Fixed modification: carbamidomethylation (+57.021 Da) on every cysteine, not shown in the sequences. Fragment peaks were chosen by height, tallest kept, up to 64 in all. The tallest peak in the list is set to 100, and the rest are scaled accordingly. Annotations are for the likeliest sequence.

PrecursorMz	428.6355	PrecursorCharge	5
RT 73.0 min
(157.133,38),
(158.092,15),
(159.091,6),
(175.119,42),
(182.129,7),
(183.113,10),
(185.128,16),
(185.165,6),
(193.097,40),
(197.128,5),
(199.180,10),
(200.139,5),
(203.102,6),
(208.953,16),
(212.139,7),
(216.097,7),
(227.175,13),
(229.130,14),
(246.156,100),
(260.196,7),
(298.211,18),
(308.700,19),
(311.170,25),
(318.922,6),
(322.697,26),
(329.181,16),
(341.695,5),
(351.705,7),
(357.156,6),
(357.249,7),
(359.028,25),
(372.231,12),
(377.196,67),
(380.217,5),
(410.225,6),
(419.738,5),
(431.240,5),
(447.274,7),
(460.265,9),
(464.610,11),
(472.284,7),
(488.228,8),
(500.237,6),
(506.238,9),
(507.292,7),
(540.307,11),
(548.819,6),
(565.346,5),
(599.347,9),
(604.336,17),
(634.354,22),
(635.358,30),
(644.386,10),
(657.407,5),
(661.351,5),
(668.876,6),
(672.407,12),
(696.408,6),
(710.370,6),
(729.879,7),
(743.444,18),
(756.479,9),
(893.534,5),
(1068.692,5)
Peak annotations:
* 157.133 = a2
* 158.092 = y1-17
* 175.119 = y1
* 185.128 = b2
* 197.128 = b4-17(2+)
* 199.180 = int IL-28
* 227.175 = int IL
* 229.130 = y2-17
* 246.156 = y2
* 322.697 = b6(2+)
* 372.231 = b7(2+)
* 377.196 = y3
* 431.240 = int PPHV
* 447.274 = int PHVI
* 460.265 = int KPPH
* 464.610 = b13(3+)
* 488.228 = y4-18
* 506.238 = y4
* 507.292 = b14(3+)
* 644.386 = b6
* 657.407 = int PPHVIL
* 696.408 = b13(2+)
* 1068.692 = b10
Candidates:
1. ALKPPHVILVHGEQNEMAR (99%)
Bonds covered: 10 of 18
Source protein: Cleavage and polyadenylation specificity factor subunit 3 (Cpsf3, Q9QXK7)
Measured neutral mass: 2138.141 Da

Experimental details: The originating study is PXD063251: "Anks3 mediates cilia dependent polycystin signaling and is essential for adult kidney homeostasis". The sample was taken from Mus musculus. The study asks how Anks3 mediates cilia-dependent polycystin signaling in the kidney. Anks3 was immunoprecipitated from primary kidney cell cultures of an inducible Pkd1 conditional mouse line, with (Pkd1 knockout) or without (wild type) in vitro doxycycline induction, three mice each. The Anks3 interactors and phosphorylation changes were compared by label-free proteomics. Sample conditions: strain: Pkd1 flox/flox; Pax8rtTA; TetOCre; material: primary kidney cell culture; extract: anti-Anks3 immunoprecipitate, 75 kDa gel band. Proteolysis was carried out with trypsin. Acquisition instrument: Q Exactive Plus.